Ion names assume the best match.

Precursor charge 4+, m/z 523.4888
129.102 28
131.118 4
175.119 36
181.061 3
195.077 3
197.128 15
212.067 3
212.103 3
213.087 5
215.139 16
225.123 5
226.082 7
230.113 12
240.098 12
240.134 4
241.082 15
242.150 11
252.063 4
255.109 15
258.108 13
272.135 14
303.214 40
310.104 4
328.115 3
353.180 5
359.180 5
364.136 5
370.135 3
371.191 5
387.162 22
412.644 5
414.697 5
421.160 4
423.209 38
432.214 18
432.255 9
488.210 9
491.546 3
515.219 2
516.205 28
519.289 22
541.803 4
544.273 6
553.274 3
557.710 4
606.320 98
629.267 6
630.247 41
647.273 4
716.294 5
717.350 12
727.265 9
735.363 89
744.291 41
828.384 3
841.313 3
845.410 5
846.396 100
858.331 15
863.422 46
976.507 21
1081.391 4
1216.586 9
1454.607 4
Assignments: 175.119: y1 +R; 303.214: y2 +K; 432.255: y3 +E; 519.289: y4 +S; 606.320: y5 +S; 735.363: y6 +E; 863.422: y7 +Q; 432.214: y7²⁺; 976.507: y8 +I; 553.274: y9²⁺ +E; 272.135: b2 +DR; 387.162: b3 +D; 516.205: b4 +E; 630.247: b5 +N; 744.291: b6 +N; 858.331: b7 +N; 717.350: y6-H2O; 359.180: y6-H2O²⁺; 845.410: y7-H2O; 846.396: y7-NH3; 423.209: y7-H2O²⁺; 544.273: y9-H2O²⁺; 1216.586: y10-NH3; 255.109: b2-NH3; 370.135: b3-NH3; 727.265: b6-NH3; 364.136: b6-NH3²⁺; 841.313: b7-NH3; 421.160: b7-NH3²⁺; 488.210: a4; 716.294: a6; 230.113: QE-CO internal; 240.098: QE-H2O internal; 242.150: IQ internal; 258.108: QE internal; 353.180: QEI-H2O internal; 371.191: QEI internal; 515.219: RDEN internal
Leading candidate: DRDENNNQEIQESSEKR (very strong, 98%)
PTMs: none
Molecular formula: C80H131N29O37
Monoisotopic mass: 2089.9261 Da
Mass error: +0.0 ppm
Intensity explained: 84%
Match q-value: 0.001
Taxon: Exaiptasia diaphana
Order not fixed by the main ion series: D1-R2

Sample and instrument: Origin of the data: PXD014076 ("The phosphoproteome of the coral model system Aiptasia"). Sampled organism(s): Exaiptasia diaphana. Experimental condition: material: whole anemones; extract: TiO2 phosphopeptide enrichment after high pH fractionation. Proteolysis: trypsin. The software merged each recognised isotope cluster into one peak at charge 1.